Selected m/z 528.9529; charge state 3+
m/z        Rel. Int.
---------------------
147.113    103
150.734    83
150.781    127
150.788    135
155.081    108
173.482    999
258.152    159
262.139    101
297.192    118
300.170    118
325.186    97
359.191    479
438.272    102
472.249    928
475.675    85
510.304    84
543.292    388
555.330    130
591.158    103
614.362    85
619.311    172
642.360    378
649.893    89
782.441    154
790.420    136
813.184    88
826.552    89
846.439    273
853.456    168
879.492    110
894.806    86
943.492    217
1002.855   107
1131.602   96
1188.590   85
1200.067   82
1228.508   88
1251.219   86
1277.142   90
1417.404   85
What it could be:
1. DKWLVPGGIIM[Oxidation]PDK - confident, 99%
Monoisotopic mass: 1583.8382 Da
Bonds covered: 8 of 13
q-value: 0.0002
Protein match: Protein arginine N-methyltransferase 1 (PRMT1, A8IEF3)
Protein positions: 156-169
Protein's organism: Chlamydomonas reinhardtii
Order taken from the database: D1-L4, I10-M11
Fragment ions: [(147.11, "y1"), (155.08, "int PG"), (262.14, "y2"), (300.17, "int WL"), (325.19, "int PGGI"), (359.19, "y3"), (438.27, "int PGGII"), (472.25, "y9²⁺"), (543.29, "b4"), (614.36, "a5"), (619.31, "y5"), (642.36, "b5"), (782.44, "y8-CH4SO"), (846.44, "y8"), (853.46, "b8"), (879.49, "y9-CH4SO"), (943.49, "y9")]

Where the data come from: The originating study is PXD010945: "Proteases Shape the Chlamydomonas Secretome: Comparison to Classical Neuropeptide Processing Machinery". Material from Chlamydomonas reinhardtii was analysed. The sample: material: soluble secretome of mating gametes; extract: SDS-PAGE gel slice, tryptic digest. The protease used was trypsin. Spectra were acquired by HCD fragmentation; the instrument was Orbitrap Fusion.